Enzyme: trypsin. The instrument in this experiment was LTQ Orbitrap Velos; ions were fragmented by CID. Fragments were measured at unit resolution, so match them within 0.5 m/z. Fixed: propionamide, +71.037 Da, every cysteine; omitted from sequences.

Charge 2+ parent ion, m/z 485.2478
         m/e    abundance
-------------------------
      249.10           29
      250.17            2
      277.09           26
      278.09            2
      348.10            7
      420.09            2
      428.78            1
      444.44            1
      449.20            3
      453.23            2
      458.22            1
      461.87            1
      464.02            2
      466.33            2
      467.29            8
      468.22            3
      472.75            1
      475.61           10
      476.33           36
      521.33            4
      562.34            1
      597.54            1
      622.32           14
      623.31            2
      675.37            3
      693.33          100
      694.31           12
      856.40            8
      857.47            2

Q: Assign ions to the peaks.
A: 249.10: a(2), 277.09: b(2), 348.10: b(3), 449.20: b(4), 476.33: parent-H2O(2+), 521.33: y(5), 622.32: y(6), 623.31: y(6)+i, 675.37: y(7)-H2O, 693.33: y(7), 694.31: y(7)+i, 856.40: y(8), 857.47: y(8)+i

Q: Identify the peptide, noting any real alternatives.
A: IYATTDASK
Posterior probability: 99%
Competing matches: nothing close

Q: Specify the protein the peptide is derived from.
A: Glucose-6-phosphate isomerase (pgi, Q180C9), residues 175 to 183.

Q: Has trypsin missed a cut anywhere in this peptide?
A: None were missed.